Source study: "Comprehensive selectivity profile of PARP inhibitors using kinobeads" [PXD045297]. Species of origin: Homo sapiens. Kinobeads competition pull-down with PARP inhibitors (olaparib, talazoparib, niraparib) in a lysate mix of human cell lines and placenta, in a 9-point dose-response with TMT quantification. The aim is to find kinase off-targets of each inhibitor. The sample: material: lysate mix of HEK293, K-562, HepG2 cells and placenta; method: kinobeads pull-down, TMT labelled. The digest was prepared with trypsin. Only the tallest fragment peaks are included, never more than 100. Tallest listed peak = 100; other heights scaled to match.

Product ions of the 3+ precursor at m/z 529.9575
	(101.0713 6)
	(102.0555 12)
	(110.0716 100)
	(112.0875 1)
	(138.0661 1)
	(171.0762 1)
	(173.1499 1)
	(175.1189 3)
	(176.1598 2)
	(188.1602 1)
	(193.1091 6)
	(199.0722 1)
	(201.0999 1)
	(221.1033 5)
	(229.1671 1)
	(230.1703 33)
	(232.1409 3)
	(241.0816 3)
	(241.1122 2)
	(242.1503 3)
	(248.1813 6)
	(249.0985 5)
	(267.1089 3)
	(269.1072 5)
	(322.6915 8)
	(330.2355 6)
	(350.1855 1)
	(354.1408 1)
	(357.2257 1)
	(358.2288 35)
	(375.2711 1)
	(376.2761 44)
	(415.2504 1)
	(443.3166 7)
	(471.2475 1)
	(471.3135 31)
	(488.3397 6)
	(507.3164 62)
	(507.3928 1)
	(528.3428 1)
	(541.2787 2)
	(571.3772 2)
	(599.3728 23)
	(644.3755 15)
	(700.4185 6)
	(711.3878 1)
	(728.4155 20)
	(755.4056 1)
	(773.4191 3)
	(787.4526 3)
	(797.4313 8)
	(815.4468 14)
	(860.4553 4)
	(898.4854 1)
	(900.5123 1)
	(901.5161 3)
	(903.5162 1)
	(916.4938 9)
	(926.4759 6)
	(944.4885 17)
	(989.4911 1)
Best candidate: (tmt)-QIQESEHMK(tmt)
Confidence: high
Modified residues: a TMT 6/10/11-plex tag on the N-terminus and a TMT 6/10/11-plex tag on K9; Chemical formula: C62[13C]8H116N16[15N]2O21S; Calculated monoisotopic mass: 1586.8492 Da; Error: +0.9 ppm; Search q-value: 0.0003; Protein match: Myosin light chain kinase, smooth muscle (MYLK, Q15746); Residues: 1277-1285; Species: Homo sapiens; Order taken from the database: none
Fragment assignments:
101.0713	imm Q
102.0555	imm E
110.0716	imm H
230.1703	cleaved tag
241.1122	int. HM-CO
242.1503	int. IQ
249.0985	int. EH-H2O
267.1089	int. EH
269.1072	int. HM
322.6915	y3++
330.2355	a1
354.1408	int. SEH
358.2288	b1
376.2761	y1
443.3166	a2
471.3135	b2
507.3164	y2
541.2787	b7++
571.3772	a3
599.3728	b3
644.3755	y3
700.4185	a4
711.3878	b4-NH3
728.4155	b4
755.4056	y4-H2O
773.4191	y4
787.4526	a5
797.4313	b5-H2O
815.4468	b5
860.4553	y5
916.4938	a6
926.4759	b6-H2O
944.4885	b6
989.4911	y6